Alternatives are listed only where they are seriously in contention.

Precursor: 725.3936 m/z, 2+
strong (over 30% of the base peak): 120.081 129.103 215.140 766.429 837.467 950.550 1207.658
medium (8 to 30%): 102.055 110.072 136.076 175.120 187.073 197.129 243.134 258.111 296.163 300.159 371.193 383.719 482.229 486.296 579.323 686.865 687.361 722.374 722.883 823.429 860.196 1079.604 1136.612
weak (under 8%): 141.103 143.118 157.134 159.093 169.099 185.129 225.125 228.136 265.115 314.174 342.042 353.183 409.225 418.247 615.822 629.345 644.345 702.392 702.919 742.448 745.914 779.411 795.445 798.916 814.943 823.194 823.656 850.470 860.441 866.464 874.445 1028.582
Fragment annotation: {"175.120": "y1", "409.225": "y3", "766.429": "y6", "383.719": "y6++", "837.467": "y7", "950.550": "y8", "1079.604": "y9", "1136.612": "y10", "1207.658": "y11", "243.134": "b2", "314.174": "b3", "371.193": "b4", "225.125": "b2-H2O", "296.163": "b3-H2O", "353.183": "b4-H2O", "482.229": "b5-H2O", "102.055": "a1", "215.140": "a2", "141.103": "int. AP-CO", "157.134": "int. LA-CO", "169.099": "int. AP", "185.129": "int. LA", "187.073": "int. GE", "258.111": "int. AGE", "300.159": "int. GEL", "120.081": "immonium F"}
Proposed peptide: ELAGELAPFLSFR
Estimated confidence: 0.99
Formula: C68H104N16O19
Monoisotopic mass: 1448.7664 Da
Precursor mass error: +4.3 ppm
Cleavages seen: 8 of 12
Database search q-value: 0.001
Cleavage: one end was not made by the enzyme
Order not fixed by the main ion series: E1-L2, P8-L10, S11-F12

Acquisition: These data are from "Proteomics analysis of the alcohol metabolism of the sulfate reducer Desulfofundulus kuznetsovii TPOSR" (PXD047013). Sample source (organism): Desulfofundulus sp. TPOSR. Experimental condition: strain: TPOSR (DSM 110707); genome: GCF_011393055.1; material: cells; treatment: lactate (20 mM) as electron donor; time: mid-exponential phase. Peptides were generated by digestion with trypsin. Instrument and fragmentation method: Orbitrap Exploris 480, HCD.